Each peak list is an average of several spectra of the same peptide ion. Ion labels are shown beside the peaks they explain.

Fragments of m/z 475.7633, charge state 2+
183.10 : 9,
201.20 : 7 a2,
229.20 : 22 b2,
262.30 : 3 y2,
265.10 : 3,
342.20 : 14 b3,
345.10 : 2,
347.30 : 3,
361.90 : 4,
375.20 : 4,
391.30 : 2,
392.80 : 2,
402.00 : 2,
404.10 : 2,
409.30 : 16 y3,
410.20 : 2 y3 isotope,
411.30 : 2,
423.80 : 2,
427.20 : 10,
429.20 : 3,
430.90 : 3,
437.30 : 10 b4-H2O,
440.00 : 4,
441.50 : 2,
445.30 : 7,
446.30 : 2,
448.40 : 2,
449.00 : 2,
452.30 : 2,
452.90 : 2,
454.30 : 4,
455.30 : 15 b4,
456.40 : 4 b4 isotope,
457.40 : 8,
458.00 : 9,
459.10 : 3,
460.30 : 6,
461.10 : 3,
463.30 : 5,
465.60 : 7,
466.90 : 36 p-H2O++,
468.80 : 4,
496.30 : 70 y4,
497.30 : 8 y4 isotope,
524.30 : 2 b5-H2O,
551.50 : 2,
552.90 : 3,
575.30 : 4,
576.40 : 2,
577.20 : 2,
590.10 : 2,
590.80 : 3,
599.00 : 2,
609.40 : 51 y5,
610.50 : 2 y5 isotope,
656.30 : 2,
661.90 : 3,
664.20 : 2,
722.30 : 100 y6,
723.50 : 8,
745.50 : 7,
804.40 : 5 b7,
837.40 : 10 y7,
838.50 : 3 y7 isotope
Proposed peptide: LDLISFDK
Assignment confidence: 99%
Modified residues: none | Formula: C44H71N9O14 | Theoretical neutral mass: 949.5120 Da | Protein match: Probable cation-transporting ATPase C1672.11c (SPCC1672.11c, O74431)

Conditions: The sample material stems from Schizosaccharomyces pombe. Fragmented using CID. MS2 resolution: low (0.5 m/z tolerance).